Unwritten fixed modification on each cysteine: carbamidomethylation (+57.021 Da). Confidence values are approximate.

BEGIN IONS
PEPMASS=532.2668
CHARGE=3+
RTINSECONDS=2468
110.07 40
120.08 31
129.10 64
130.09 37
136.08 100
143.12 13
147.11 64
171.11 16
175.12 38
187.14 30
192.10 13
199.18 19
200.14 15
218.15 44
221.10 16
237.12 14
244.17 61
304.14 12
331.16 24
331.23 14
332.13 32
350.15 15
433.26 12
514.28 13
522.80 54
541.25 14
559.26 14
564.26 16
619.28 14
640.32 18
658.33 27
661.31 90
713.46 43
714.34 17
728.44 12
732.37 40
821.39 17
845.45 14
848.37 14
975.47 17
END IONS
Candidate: [Acetyl]-LHHEVYLPNDTSK
P(correct): 50%
Peak annotations: immonium H 110.07, y1-H2O 129.10, y1-NH3 130.09, immonium Y 136.08, y1 147.11, y6^2 331.16, b4-H2O 541.25, b4 559.26, y5 564.26, b5-H2O 640.32, b5 658.33, y6 661.31, b6 821.39

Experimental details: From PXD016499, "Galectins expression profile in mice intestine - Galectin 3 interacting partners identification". Sample origin: Mus musculus. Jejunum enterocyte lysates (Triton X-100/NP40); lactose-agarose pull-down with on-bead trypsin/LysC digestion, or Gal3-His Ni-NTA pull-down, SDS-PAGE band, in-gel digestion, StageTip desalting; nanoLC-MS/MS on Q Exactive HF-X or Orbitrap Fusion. Experimental condition: strain: C57BL/6; material: jejunum enterocytes. The protease used was trypsin. How were the ions fragmented? By HCD.